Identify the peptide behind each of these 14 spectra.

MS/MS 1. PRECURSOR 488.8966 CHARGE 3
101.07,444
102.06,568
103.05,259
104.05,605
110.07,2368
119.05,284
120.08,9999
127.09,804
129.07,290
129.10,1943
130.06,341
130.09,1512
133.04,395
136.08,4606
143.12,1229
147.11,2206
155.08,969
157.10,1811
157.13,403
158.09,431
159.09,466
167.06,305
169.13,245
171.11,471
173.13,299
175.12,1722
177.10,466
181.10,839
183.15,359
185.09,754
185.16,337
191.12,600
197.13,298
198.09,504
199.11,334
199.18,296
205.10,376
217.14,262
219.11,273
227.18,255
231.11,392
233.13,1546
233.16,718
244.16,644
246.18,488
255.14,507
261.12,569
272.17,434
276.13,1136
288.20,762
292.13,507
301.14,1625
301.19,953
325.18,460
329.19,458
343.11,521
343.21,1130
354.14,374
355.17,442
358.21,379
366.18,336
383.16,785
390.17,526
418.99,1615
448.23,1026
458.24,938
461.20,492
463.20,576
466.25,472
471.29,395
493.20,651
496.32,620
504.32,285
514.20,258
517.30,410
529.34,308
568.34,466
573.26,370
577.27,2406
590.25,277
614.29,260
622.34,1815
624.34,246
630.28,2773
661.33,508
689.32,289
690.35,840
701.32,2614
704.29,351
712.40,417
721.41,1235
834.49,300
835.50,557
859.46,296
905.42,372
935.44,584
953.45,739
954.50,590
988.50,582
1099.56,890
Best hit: PYEAENAIESWR (confidence 0.98)
Error: -0.1 ppm; Intensity explained: 19%
Annotated peaks: {"immonium E": 102.06, "immonium Y": 136.08, "y1-17": 158.09, "immonium W": 159.09, "y1": 175.12, "a2": 233.13, "b2": 261.12, "b3": 390.17, "y3": 448.23, "b4": 461.20, "y4": 577.27, "b5": 590.25, "y5": 690.35, "b6": 704.29}

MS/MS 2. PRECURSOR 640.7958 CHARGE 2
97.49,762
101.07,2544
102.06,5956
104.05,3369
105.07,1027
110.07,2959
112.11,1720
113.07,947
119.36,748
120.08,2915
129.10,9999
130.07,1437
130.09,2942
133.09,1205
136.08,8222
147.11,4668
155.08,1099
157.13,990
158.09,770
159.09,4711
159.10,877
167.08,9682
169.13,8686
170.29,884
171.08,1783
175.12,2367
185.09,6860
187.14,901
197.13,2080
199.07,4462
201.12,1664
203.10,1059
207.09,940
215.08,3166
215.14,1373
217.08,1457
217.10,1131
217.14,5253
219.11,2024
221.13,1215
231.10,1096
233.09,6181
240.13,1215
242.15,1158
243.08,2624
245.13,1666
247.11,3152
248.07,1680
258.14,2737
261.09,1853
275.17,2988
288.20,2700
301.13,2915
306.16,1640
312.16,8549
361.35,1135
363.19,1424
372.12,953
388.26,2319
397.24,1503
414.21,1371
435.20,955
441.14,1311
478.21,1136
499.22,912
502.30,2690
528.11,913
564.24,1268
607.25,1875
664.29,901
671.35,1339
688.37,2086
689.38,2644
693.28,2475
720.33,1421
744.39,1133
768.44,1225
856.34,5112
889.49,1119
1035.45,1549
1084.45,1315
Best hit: LMEWLEDSEK isolated at M+1 (confidence 0.85)
Intensity explained: 24%
Annotated peaks: {"immonium E": 102.06, "immonium M": 104.05, "y1-18": 129.10, "y1-17": 130.09, "y1": 147.11, "immonium W": 159.09, "a2": 217.14, "b2": 245.13, "y2-18": 258.14, "y3": 363.19, "y4": 478.21, "y5": 607.25, "y6": 720.33, "y8": 1035.45}

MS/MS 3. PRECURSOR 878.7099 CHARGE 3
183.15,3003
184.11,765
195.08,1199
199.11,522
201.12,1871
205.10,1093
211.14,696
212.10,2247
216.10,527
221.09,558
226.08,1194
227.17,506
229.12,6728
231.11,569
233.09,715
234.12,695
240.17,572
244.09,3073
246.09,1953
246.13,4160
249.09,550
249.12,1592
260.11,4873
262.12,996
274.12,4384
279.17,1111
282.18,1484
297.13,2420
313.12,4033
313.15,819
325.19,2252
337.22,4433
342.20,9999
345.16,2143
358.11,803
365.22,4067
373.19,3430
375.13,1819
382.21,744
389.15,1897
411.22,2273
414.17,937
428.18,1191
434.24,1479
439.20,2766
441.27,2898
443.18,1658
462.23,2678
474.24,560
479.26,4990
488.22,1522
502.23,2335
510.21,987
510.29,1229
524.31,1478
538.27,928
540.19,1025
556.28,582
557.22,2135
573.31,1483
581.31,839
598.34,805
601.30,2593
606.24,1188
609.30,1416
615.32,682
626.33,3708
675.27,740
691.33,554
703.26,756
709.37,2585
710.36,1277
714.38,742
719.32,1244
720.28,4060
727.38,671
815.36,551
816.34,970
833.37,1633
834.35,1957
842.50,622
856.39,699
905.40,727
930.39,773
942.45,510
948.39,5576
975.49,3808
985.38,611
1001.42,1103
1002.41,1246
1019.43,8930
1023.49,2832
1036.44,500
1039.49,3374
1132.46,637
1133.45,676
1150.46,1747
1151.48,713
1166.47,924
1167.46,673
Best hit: NPTDEYLDAMMNEAPGPINFTM[+15.9949]F (confidence 0.95)
Error: -1.7 ppm; Intensity explained: 40%
Annotated peaks: {"a2": 184.11, "b2-17": 195.08, "b2": 212.10, "y2-64": 249.12, "y2": 313.12, "b3": 313.15, "PIN internal": 325.19, "PGPI internal": 365.22, "MNE internal": 375.13, "GPIN internal": 382.21, "y3": 414.17, "b4": 428.18, "PTDE internal": 443.18, "PGPIN internal": 479.26, "b5-17": 540.19, "b5": 557.22, "PINFT internal": 573.31, "PTDEY internal": 606.24, "PGPINF internal": 626.33, "y5": 675.27, "b6-17": 703.26, "b6": 720.28, "b7-18": 815.36, "b7-17": 816.34, "b7": 833.37, "b8-18": 930.39, "y8": 942.45, "b8": 948.39, "y9-64": 975.49, "b9-18": 1001.42, "b9-17": 1002.41, "b9": 1019.43, "y9": 1039.49, "b10-18": 1132.46, "b10-17": 1133.45, "b10": 1150.46}

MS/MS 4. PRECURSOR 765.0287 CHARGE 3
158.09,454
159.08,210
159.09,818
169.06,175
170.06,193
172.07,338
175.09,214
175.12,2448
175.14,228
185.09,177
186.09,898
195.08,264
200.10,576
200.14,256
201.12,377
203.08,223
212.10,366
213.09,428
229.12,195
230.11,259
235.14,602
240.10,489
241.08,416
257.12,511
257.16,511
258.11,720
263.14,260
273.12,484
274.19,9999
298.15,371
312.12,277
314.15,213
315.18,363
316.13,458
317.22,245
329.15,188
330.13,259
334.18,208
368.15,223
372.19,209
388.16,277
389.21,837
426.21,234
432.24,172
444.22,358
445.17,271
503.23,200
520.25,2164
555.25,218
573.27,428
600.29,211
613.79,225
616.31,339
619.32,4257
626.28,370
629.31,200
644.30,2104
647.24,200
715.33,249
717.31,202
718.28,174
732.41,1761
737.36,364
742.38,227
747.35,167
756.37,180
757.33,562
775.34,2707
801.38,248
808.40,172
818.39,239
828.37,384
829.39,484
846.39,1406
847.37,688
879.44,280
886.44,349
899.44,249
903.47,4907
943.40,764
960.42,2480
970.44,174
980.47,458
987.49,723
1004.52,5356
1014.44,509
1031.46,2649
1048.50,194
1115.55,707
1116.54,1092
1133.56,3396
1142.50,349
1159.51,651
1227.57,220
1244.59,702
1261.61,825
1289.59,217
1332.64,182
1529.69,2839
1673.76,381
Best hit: KWEEAMANAQETGNLVMDVR isolated at M+1 (confidence 0.99)
Intensity explained: 84%
Annotated peaks: {"b2^2+": 158.09, "TG internal": 159.08, "immonium W": 159.09, "GN internal": 172.07, "AM-28 internal": 175.09, "y1": 175.12, "AN internal": 186.09, "AQ internal": 200.10, "AM internal": 203.08, "QE-28 internal": 230.11, "QE-18 internal": 240.10, "ANA internal": 257.12, "y2-17": 257.16, "QE internal": 258.11, "TGN internal": 273.12, "y2": 274.19, "b2-17": 298.15, "EEA-18 internal": 312.12, "b5-17^2+": 314.15, "b2": 315.18, "WE internal": 316.13, "AQE internal": 329.15, "EEA internal": 330.13, "y3-17": 372.19, "AMAN internal": 388.16, "y3": 389.21, "b3-18": 426.21, "b3": 444.22, "WEE internal": 445.17, "y4-17": 503.23, "y4": 520.25, "b4-18": 555.25, "b4": 573.27, "a5": 616.31, "y5": 619.32, "b5-18": 626.28, "b5": 644.30, "y13-17^2+": 715.33, "y6": 732.41, "b6-18": 757.33, "b6": 775.34, "a7": 818.39, "b7-18": 828.37, "b7": 846.39, "y8-17": 886.44, "y8": 903.47, "b8-17": 943.40, "b8": 960.42, "y9-17": 987.49, "y9": 1004.52, "b9-17": 1014.44, "b9": 1031.46, "y10-18": 1115.55, "y10-17": 1116.54, "y10": 1133.56, "b10-17": 1142.50, "b10": 1159.51, "y11-17": 1244.59, "y11": 1261.61, "y12": 1332.64, "b15": 1673.76}

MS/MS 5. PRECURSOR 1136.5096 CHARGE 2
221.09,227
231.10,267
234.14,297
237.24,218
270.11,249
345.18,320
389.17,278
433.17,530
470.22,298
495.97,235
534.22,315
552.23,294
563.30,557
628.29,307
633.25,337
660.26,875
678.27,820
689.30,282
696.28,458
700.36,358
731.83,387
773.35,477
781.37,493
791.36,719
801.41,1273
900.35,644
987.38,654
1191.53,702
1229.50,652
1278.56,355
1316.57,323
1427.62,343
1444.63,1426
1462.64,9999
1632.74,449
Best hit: YGTETSGIPSSGSMDTHSLESK isolated at M+1 (confidence 0.99)
Intensity explained: 75%
Annotated peaks: {"b2": 221.09, "TE internal": 231.10, "y2": 234.14, "y3-18": 345.18, "b4-18": 433.17, "b5-18": 534.22, "b5": 552.23, "y5": 563.30, "b7-18": 678.27, "b7": 696.28, "y6": 700.36, "y14^2+": 731.83, "b8-18": 791.36, "y7": 801.41, "y11": 1191.53, "y12": 1278.56, "y14-18": 1444.63, "y14": 1462.64, "y16": 1632.74}

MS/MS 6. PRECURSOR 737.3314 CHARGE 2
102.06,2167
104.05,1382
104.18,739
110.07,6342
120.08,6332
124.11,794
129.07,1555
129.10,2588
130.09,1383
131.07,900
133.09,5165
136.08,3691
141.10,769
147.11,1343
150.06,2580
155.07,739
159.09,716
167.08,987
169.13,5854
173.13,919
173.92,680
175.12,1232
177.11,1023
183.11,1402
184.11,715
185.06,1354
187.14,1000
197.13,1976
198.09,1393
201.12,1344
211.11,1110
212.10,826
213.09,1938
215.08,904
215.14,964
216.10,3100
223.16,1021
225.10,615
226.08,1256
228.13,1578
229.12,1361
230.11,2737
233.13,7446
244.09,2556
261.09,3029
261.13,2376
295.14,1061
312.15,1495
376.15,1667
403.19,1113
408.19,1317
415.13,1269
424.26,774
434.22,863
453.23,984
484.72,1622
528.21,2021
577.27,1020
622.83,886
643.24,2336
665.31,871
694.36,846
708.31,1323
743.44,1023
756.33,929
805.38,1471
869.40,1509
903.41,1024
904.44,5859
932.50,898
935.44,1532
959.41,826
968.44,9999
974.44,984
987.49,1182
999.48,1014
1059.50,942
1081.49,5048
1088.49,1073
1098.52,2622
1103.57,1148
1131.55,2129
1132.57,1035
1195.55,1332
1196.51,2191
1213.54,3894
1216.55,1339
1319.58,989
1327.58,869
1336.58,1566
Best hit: M[+15.9949]LDQTLLDLNEM with a sodium ion in place of a proton (+21.982 Da); the site is not settled (confidence 0.90)
Annotated peaks: {"immonium M": 104.05, "y1": 150.06, "b2-64": 197.13, "a2": 233.13, "b2": 261.13, "b3-64": 312.15, "b3": 376.15, "y3": 415.13, "y4": 528.21, "y5": 643.24, "y6": 756.33, "y7": 869.40, "y9-17": 1081.49, "y10-17": 1196.51, "y10": 1213.54}

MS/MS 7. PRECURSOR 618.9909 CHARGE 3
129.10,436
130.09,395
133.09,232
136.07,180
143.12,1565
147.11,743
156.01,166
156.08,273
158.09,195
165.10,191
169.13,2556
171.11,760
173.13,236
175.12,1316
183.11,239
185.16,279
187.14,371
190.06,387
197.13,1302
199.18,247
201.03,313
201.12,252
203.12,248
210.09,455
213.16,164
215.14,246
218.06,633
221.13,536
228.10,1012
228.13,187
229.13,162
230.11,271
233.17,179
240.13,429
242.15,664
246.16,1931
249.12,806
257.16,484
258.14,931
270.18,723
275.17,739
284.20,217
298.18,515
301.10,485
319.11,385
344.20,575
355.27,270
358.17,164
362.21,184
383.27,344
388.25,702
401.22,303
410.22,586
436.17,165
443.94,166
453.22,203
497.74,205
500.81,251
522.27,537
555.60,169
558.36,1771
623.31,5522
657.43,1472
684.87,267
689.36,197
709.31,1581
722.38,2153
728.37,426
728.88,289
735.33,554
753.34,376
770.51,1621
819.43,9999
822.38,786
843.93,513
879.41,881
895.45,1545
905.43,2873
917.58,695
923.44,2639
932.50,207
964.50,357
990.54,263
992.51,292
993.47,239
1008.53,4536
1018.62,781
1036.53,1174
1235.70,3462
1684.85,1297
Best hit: AVTQSAEITIPVTFEAR and a sodium ion in place of a proton (+21.982 Da), position not fixed by the fragments (confidence 0.90)
Annotated peaks: {"a2": 143.12, "y1-17": 158.09, "PV-28 internal": 169.13, "b2": 171.11, "VT-28 internal": 173.13, "y1": 175.12, "VT-18 internal": 183.11, "IT-28 internal": 187.14, "PV internal": 197.13, "VT internal": 201.12, "IT internal": 215.14, "TF-28 internal": 221.13, "y2-17": 229.13, "TQ internal": 230.11, "y2": 246.16, "TF internal": 249.12, "PVT internal": 298.18, "y3-17": 358.17, "y7-18^2+": 401.22, "y7^2+": 410.22, "y4": 522.27, "y5": 623.31, "y12^2+": 684.87, "b7": 709.31, "y6": 722.38, "y7": 819.43, "a9": 895.45, "b9-18": 905.43, "b9": 923.44, "a10": 1008.53, "b10": 1036.53, "y15": 1684.85}

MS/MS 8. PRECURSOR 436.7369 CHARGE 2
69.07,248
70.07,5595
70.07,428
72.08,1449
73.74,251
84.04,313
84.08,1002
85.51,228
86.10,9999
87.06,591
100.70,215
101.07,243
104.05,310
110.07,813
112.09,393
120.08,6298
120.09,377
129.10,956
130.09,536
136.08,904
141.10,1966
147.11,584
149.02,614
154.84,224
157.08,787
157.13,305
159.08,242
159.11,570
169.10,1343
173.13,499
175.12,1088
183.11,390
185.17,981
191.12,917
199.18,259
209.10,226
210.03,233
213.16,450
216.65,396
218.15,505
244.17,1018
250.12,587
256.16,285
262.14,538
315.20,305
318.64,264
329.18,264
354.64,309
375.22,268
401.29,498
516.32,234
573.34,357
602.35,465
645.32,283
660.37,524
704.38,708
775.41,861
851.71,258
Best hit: PAMGDIIR (confidence 0.85)
Error: +0.8 ppm; Intensity explained: 45%
Annotated peaks: {"immonium P": 70.07, "immonium L/I": 86.10, "immonium M": 104.05, "immonium R-17": 112.09, "a2": 141.10, "b2": 169.10, "y1": 175.12, "y3": 401.29, "y4": 516.32, "y5": 573.34, "y6": 704.38, "y7": 775.41}

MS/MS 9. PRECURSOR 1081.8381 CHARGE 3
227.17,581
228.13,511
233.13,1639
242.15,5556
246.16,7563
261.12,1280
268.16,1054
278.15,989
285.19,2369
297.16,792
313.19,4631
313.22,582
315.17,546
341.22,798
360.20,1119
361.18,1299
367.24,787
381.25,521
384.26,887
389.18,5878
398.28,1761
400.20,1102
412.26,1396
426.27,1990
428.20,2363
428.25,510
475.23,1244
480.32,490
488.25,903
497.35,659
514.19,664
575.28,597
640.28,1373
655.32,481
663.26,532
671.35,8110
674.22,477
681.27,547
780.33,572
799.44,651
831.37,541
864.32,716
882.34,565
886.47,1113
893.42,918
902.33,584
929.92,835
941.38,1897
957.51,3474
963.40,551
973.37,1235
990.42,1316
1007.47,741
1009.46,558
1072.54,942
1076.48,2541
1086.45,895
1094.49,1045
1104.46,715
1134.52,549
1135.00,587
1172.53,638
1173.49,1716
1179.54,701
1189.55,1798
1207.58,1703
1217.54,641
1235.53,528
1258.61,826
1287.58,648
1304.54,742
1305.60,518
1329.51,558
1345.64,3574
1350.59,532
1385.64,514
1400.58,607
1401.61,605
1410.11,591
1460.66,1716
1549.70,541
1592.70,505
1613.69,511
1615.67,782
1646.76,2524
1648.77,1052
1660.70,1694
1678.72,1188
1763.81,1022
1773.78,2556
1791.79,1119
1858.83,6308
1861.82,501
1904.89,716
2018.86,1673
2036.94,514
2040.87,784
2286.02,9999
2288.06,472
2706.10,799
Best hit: ALGALVDSC[+57.0215]APGLC[+57.0215]PDWDSWDASKPVNN[+0.9840]AR (confidence 0.90); or ALGALVDSC[+57.0215]APGLC[+57.0215]PDWDSWDASKPVN[+0.9840]NAR (confidence 0.10)
These differ only in where the modification sits.
Error: +5.0 ppm; Intensity explained: 53%
Annotated peaks (first sequence): {"b3": 242.15, "y2": 246.16, "PGL internal": 268.16, "a4": 285.19, "b4": 313.19, "GALV internal": 341.22, "y3": 361.18, "a5": 398.28, "b5": 426.27, "PGLC[+57.0215] internal": 428.20, "y4": 475.23, "PDWD internal": 514.19, "PGLC[+57.0215]PD internal": 640.28, "y6": 671.35, "y7": 799.44, "y8": 886.47, "y16^2+": 929.92, "y9": 957.51, "y10": 1072.54, "y20-18^2+": 1134.52, "y20-17^2+": 1135.00, "y11": 1258.61, "y12": 1345.64, "b14": 1385.64, "y13": 1460.66, "y14": 1646.76, "y16": 1858.83, "y17": 2018.86, "y20": 2286.02}

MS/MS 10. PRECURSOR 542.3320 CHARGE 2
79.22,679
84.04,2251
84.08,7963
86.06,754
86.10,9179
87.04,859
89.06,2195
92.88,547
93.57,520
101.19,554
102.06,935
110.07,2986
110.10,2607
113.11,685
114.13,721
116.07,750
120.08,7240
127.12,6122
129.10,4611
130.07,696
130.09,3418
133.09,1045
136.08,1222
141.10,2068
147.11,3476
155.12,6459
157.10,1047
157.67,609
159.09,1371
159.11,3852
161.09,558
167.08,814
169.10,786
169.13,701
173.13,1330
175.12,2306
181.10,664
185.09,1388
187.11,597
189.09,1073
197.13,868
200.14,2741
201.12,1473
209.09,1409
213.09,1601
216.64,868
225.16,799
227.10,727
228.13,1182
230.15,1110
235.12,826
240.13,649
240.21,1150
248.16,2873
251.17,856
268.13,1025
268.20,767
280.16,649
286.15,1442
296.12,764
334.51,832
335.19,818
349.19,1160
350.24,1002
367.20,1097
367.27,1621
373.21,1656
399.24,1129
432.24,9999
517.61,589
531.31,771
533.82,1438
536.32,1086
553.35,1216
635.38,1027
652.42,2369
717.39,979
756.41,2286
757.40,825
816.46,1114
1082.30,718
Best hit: [+26.0157]-KLVWVPSTK (confidence 0.90)
Error: +0.6 ppm; Intensity explained: 56%
Annotated peaks: {"immonium K-17": 84.08, "immonium L/I": 86.10, "a1": 127.12, "y1-18": 129.10, "y1-17": 130.09, "y1": 147.11, "b1": 155.12, "PS-28 internal": 157.10, "immonium W": 159.09, "ST-28 internal": 161.09, "PS-18 internal": 167.08, "VP-28 internal": 169.13, "PS internal": 185.09, "ST internal": 189.09, "VP internal": 197.13, "y2-18": 230.15, "a2": 240.21, "y2": 248.16, "b2-17": 251.17, "b2": 268.20, "VW internal": 286.15, "y3": 335.19, "b3-17": 350.24, "b3": 367.27, "LVW internal": 399.24, "y4": 432.24, "y5": 531.31, "parent-17^2+": 533.82, "b4-17": 536.32, "b4": 553.35, "b5": 652.42, "y6": 717.39, "y7": 816.46}

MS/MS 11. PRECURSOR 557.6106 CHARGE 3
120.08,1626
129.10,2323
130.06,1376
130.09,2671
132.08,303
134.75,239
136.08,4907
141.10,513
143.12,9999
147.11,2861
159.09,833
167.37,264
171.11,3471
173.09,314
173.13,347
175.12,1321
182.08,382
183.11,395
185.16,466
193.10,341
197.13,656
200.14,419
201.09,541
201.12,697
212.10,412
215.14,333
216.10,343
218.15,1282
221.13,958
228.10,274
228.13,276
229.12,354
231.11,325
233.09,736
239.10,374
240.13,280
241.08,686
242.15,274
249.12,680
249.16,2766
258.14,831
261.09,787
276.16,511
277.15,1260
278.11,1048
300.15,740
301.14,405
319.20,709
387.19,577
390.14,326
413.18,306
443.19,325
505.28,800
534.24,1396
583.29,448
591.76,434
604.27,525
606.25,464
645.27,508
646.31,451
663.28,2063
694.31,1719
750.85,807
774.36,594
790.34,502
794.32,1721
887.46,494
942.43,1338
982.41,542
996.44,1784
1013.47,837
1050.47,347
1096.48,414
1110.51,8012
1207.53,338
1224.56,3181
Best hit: AVIYNPATQADWTAK with a sodium ion in place of a proton (+21.982 Da) (unlocalised) (confidence 0.90)
Annotated peaks: {"y1-18": 129.10, "y1-17": 130.09, "immonium Y": 136.08, "a2": 143.12, "y1": 147.11, "immonium W": 159.09, "b2": 171.11, "AT internal": 173.09, "y2-18": 200.14, "y2-17": 201.12, "NP internal": 212.10, "y2": 218.15, "IY-28 internal": 249.16, "IY internal": 277.15, "YN internal": 278.11, "y3": 319.20, "y4": 505.28, "y11-17^2+": 604.27, "PATQAD[+21.9819] internal": 606.25, "y12^2+": 694.31, "y13^2+": 750.85, "y8": 942.43, "y9-17": 996.44, "y9": 1013.47, "y10": 1110.51, "y11-17": 1207.53, "y11": 1224.56}

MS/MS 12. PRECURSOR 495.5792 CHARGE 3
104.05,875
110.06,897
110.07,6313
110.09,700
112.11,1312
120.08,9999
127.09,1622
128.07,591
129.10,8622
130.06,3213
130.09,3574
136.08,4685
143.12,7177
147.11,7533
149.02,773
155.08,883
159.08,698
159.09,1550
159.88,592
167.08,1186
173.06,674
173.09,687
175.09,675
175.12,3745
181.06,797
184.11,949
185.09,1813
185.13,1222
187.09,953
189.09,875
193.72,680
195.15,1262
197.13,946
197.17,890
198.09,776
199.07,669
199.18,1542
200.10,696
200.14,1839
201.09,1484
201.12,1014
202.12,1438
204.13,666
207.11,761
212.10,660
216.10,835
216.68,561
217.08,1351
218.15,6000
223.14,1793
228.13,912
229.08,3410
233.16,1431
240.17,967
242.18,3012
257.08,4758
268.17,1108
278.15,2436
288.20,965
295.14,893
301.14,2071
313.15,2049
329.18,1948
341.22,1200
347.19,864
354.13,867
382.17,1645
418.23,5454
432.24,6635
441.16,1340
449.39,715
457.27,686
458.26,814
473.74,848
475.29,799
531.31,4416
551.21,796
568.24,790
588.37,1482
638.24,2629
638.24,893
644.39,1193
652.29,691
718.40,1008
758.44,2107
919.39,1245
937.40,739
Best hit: [+26.0157]-DDPSQSANLLAEAK (confidence 0.90)
Error: +0.2 ppm; Intensity explained: 36%
Annotated peaks: {"y1-18": 129.10, "y1-17": 130.09, "y1": 147.11, "y2-18": 200.14, "y2-17": 201.12, "y2": 218.15, "a2": 229.08, "b2": 257.08, "PSQ-18 internal": 295.14, "PSQ internal": 313.15, "y3-18": 329.18, "NLL internal": 341.22, "y3": 347.19, "b3": 354.13, "y4": 418.23, "b4": 441.16, "y5": 531.31, "b5-18": 551.21, "b6-18": 638.24, "y6": 644.39, "y7": 758.44}

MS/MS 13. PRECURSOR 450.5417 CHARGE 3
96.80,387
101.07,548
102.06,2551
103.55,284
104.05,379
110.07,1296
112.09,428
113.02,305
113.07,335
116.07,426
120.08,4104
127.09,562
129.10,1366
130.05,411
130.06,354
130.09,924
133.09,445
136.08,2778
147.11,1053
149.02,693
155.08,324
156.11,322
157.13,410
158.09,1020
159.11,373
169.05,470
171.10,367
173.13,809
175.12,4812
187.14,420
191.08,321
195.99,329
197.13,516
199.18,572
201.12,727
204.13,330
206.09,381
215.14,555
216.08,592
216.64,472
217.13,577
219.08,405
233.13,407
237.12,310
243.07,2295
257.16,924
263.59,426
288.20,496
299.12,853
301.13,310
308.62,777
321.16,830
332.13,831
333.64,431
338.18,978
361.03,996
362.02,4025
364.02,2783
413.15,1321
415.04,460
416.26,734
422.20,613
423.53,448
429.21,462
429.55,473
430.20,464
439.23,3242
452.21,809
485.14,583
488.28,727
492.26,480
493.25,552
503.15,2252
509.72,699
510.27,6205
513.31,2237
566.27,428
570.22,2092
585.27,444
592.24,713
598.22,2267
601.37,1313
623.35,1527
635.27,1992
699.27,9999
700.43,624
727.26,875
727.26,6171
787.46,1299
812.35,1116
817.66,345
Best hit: M[+15.9949]ALDIEIATYR and a calcium ion in place of two protons (+37.947 Da), position not fixed by the fragments (confidence 0.90)
Annotated peaks: {"immonium E": 102.06, "immonium M": 104.05, "immonium R-17": 112.09, "immonium Y": 136.08, "b2-64": 155.08, "y1-17": 158.09, "y1": 175.12, "a2": 191.08, "b2": 219.08, "y2-17": 321.16, "y2": 338.18, "y3-17": 422.20, "parent-64^3+": 429.21, "parent-64^3+ M+1": 429.55, "y3": 439.23, "b4": 485.14, "y4-18": 492.26, "y4-17": 493.25, "y8^2+": 509.72, "y4": 510.27, "y9^2+": 566.27, "a5": 570.22, "b5": 598.22, "y5": 623.35, "a6": 699.27, "b6": 727.26}

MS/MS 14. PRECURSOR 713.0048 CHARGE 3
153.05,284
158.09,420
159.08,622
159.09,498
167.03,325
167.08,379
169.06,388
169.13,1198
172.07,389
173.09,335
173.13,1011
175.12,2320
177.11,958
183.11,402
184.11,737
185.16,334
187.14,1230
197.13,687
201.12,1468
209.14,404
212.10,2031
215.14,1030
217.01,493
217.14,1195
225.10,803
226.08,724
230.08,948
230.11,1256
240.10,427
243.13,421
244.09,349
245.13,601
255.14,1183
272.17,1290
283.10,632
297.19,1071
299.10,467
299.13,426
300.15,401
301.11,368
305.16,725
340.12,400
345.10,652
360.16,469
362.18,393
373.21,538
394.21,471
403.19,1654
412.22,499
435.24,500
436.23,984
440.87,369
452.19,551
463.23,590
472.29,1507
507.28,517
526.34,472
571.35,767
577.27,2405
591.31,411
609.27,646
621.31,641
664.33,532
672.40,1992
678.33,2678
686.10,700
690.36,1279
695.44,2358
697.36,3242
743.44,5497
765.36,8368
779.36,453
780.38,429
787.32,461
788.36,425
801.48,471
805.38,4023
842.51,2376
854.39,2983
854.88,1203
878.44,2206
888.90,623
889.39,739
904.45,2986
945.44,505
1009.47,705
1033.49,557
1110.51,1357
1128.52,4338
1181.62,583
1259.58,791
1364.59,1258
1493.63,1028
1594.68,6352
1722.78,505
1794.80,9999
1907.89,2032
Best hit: AGTLSITEFADMLSGNAGGFR with a sodium ion in place of a proton (+21.982 Da); the site is not settled (confidence 0.90)
Annotated peaks: {"y1-17": 158.09, "GT internal": 159.08, "GN internal": 172.07, "LS-28 internal": 173.13, "y1": 175.12, "LS-18 internal": 183.11, "TL-28 internal": 187.14, "TL-18 internal": 197.13, "LS internal": 201.12, "b3-18": 212.10, "TL internal": 215.14, "ML-28 internal": 217.14, "b3": 230.11, "ML internal": 245.13, "y2-17": 305.16, "y3-17": 362.18, "b5-18": 412.22, "y4": 436.23, "y12^2+": 609.27, "y6": 621.31, "y7": 678.33, "y8": 765.36, "y16^2+": 854.39, "y9": 878.44, "y17-18^2+": 888.90, "y17-17^2+": 889.39, "y18-18^2+": 945.44, "y10": 1009.47, "y20^2+": 1033.49, "b11-18": 1110.51, "b11": 1128.52, "b12": 1259.58, "y13": 1364.59, "y14": 1493.63, "y15": 1594.68, "y17": 1794.80, "y18": 1907.89}

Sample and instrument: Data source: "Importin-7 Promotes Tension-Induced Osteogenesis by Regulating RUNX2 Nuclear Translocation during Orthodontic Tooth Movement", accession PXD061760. Origin (species): Rattus norvegicus. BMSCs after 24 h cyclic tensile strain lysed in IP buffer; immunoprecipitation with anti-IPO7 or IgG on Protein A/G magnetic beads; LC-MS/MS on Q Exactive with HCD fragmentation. For digestion, trypsin was used. The data come from Q Exactive. Fragments with a clear isotope pattern were recalculated as singly charged ions.